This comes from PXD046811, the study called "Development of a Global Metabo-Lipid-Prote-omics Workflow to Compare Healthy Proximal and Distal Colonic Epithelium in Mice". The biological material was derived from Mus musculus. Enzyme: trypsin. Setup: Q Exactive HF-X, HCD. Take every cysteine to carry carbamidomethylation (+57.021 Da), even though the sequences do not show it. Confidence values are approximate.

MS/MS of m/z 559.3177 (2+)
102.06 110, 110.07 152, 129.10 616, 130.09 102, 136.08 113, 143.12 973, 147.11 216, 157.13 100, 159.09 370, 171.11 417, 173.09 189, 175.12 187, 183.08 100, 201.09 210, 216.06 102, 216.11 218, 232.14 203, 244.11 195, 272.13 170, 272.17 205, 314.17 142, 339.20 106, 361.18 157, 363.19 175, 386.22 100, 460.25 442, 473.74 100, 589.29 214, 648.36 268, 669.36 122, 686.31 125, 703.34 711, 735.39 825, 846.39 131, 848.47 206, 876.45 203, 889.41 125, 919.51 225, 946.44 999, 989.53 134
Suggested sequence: KLVW[+31.9898]VPSEK
Assignment confidence: probable, 85%
Alternative assignments: anything else [outside chance, 15%]
Modified residues: dioxidation on W4 | Formula: C52H84N12O15 | Calculated mass: 1116.6179 Da | Intensity explained: 23% | Bonds covered: 5 of 8 | Protein: Myosin-11 (Myh11, O08638) | Residues whose order the peaks leave open: V3-V5, S7-E8
Assigned peaks: 102.06 immonium E, 129.10 y1-H2O, 130.09 y1-NH3, 147.11 y1, 159.09 immonium W, 363.19 y3, 460.25 y4, 876.45 y7, 989.53 y8